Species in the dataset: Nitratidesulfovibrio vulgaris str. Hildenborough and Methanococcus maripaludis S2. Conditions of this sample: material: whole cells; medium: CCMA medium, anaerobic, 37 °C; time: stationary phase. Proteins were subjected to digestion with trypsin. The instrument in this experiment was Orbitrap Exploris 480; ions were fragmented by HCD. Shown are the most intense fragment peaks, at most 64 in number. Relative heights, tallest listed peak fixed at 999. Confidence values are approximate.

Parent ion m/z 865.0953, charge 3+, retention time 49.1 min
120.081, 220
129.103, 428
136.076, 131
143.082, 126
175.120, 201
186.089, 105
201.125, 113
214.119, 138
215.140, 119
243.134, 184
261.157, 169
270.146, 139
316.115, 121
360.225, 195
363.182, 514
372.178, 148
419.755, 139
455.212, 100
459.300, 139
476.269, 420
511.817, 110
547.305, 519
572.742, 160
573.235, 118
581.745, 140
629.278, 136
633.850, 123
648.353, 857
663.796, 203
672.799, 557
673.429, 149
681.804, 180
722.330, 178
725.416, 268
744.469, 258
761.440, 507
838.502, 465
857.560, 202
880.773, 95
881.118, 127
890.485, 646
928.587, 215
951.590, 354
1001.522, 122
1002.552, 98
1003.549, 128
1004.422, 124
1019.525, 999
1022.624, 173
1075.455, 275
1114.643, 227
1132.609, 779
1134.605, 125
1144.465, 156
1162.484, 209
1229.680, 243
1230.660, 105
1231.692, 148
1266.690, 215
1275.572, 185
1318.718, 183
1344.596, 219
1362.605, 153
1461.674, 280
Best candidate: ANTDDMREAASLSVIEELTALGMR, 0.99
Modified residues: none
Precursor mass error: +4.5 ppm
Bonds covered: 15 of 23
Protein: UDP-glucose 6-dehydrogenase (ugd, Q72AT3)
Explained peaks:
175.120,y1
363.182,y3
476.269,y4
547.305,y5
648.353,y6
761.440,y7
890.485,y8
1019.525,y9
1132.609,y10
1231.692,y11
1318.718,y12
186.089,b2
1004.422,b9
1075.455,b10
1162.484,b11
581.745,b11²⁺
1275.572,b12
1362.605,b13
681.804,b13²⁺
1461.674,b14
1001.522,y9-H2O
1144.465,b11-H2O
572.742,b11-H2O²⁺
573.235,b11-NH3²⁺
629.278,b12-H2O²⁺
1344.596,b13-H2O
672.799,b13-H2O²⁺
722.330,b14-H2O²⁺
143.082,internal-AA
201.125,internal-SL
215.140,internal-LT
243.134,internal-IE
372.178,internal-IEE
Likely also present: MQRPLVIIAEDVDGEALATLVVNK/3 at m/z 865.48, with y2 261.157, y3 360.225, y6 673.429, b6 725.416, y7 744.469, b7 838.502, y9 928.587, b8 951.590, b9 1022.624, y12 1229.680, b11 1266.690